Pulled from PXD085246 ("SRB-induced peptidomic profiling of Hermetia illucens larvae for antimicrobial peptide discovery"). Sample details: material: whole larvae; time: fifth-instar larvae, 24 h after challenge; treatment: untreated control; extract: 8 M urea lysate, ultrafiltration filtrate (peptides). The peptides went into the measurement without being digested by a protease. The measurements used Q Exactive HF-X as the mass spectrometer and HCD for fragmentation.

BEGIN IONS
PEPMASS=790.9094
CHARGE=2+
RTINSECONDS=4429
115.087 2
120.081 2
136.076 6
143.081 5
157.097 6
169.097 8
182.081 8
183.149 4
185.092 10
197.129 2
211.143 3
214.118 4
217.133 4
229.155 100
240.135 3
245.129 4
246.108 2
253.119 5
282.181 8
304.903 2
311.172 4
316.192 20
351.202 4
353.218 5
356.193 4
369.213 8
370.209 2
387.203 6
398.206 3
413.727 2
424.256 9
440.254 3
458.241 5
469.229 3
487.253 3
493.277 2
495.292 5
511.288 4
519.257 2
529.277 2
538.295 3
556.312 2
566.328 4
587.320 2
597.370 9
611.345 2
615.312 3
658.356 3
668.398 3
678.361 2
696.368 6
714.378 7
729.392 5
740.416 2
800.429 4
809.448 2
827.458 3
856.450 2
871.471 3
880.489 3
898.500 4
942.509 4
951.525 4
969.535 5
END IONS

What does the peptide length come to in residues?
17 residues long.

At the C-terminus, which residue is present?
Tyrosine, i.e. Y.

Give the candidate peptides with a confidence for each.
AAAPLAAAYAAPFAAAY (confidence 0.98)

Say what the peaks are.
y1	182.081
y2	253.119
b2	143.081
b3	214.118
b4	311.172
b5	424.256
b6	495.292
b7	566.328
b9	800.429
b10	871.471
b11	942.509
a2	115.087
imm. F	120.081
imm. Y	136.076

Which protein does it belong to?
Cuticle protein 16.5 (HERILL_LOCUS5705, A0A7R8UL81), residues 100 to 116 (not unique: other genes encoding it, 1).

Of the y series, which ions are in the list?
y1 and y2.